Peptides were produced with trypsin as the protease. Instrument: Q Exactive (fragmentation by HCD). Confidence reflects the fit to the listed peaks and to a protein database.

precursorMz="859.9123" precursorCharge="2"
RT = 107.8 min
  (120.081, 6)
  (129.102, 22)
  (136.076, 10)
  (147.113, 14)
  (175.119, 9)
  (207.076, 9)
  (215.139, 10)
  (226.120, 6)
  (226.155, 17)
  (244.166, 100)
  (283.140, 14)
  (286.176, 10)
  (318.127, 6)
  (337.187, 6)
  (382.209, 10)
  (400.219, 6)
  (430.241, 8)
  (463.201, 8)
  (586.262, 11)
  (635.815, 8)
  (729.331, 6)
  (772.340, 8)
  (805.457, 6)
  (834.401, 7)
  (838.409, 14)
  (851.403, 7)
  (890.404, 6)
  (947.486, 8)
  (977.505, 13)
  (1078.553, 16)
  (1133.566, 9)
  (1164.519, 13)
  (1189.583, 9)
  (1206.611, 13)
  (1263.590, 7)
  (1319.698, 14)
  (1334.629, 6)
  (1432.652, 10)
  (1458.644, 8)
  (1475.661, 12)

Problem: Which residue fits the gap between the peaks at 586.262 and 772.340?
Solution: Gap of 186.078 observed, consistent with residue mass 186.079 for tryptophan (W).

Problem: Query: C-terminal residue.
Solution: K, that is, lysine.

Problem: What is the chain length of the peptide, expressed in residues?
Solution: 13 residues long.

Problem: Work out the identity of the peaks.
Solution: 129.102 y1-H2O; 136.076 imm Y; 147.113 y1; 207.076 b1; 226.155 y2-H2O; 244.166 y2; 586.262 b4; 635.815 y10++; 729.331 b11-H2O++; 772.340 b5; 834.401 y7; 851.403 precursor-NH3++; 947.486 y8; 1133.566 y9; 1458.644 b11-NH3; 1475.661 b11

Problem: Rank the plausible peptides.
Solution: (+43.01)-YLEHWLSMEKDPK - 90%

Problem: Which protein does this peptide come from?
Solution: phosphoenolpyruvate carboxykinase (GTP) (NEMVEDRAFT_v1g166171, A7S417), residues 493 to 505.

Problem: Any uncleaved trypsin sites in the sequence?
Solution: The count is 1, after K10.

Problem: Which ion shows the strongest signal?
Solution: It is y2 at m/z 244.166: the last 2 residues (PK), charge 1+.

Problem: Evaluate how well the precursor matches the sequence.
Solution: Compared with the calculated m/z (859.9140), the error amounts to -1.9 ppm.